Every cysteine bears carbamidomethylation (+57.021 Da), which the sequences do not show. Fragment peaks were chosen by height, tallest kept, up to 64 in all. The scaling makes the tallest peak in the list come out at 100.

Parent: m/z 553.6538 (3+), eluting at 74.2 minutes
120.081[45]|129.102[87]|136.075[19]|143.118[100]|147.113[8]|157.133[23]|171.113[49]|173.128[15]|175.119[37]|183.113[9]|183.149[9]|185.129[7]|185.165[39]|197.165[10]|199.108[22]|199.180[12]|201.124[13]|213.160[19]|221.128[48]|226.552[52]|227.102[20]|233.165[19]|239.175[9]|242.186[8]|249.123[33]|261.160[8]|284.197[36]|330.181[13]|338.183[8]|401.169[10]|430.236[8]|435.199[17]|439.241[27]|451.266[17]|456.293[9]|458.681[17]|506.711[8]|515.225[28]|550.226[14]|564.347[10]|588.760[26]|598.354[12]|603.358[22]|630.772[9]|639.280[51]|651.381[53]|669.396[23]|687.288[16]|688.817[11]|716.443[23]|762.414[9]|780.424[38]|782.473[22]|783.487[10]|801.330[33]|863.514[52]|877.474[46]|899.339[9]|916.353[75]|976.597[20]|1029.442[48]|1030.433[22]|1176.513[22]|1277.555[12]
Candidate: ALGKELGLPESILYR
Conf.: 50%
Alternatives: ALGKELGLPESIIYR, 50%
These differ only by I and L, which have the same mass.
Neutral mass: 1657.940 Da
Annotated peaks (top candidate):
136.075 → imm Y
157.133 → a2
175.119 → y1
185.129 → b2
338.183 → y2
430.236 → y7-H2O^2
439.241 → y7^2
451.266 → y3
564.347 → y4
651.381 → y5
669.396 → b7
762.414 → y6-H2O
780.424 → y6
782.473 → b8
877.474 → y7
Likely interfering peptide: GLLVTFIDNHDMER, charge 3, m/z 553.94; its peaks: b2 171.113, b3 284.197, y3 435.199, y4 550.226, y5 687.288, y6 801.330, y7 916.353, y8 1029.442, y9 1176.513, y10 1277.555

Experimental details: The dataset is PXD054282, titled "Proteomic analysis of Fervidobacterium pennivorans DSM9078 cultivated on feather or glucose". Sample source (organism): Fervidobacterium pennivorans DSM 9078. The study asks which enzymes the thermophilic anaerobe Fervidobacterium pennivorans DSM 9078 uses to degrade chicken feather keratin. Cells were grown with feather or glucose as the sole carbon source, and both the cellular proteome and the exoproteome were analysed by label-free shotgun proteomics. Sample conditions: strain: DSM 9078; genome: CP003260. Enzyme: trypsin. Measurements were performed with Orbitrap Exploris 480 as the instrument.